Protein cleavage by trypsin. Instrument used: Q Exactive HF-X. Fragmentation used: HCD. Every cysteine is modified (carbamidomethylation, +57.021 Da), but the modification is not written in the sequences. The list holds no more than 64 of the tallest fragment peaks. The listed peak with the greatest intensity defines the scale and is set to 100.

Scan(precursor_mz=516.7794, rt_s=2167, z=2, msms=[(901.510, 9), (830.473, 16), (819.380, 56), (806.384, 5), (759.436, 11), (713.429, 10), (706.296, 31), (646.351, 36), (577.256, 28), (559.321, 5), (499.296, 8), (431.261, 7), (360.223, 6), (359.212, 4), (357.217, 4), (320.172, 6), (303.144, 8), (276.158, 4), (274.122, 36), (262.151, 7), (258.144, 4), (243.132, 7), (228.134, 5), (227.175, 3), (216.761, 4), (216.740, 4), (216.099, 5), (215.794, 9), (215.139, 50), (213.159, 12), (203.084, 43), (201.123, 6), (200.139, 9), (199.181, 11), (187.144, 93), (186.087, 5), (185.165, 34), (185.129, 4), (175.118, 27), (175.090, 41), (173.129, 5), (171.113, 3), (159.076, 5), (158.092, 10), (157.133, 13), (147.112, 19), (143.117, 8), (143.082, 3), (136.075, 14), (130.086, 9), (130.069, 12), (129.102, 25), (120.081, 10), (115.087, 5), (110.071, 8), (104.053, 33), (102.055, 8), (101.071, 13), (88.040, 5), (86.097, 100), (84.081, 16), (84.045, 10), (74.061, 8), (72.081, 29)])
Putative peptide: MAAISQANVK
Reliability: 99%
PTMs: none
Calculated mass: 1031.5434 Da
Share of listed intensity explained: 45%
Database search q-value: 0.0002
Measured neutral mass: 1031.544 Da
Order not fixed by the main ion series: N8-V9
Assigned peaks: 147.112 is y(1) | 360.223 is y(3) | 431.261 is y(4) | 559.321 is y(5) | 646.351 is y(6) | 759.436 is y(7) | 830.473 is y(8) | 901.510 is y(9) | 203.084 is b(2) | 274.122 is b(3) | 129.102 is y(1)-H2O | 130.086 is y(1)-NH3 | 175.090 is a(2) | 72.081 is imm. V | 84.045 is imm. Q-NH3 | 84.081 is imm. K-NH3 | 86.097 is imm. L/I | 101.071 is imm. Q | 104.053 is imm. M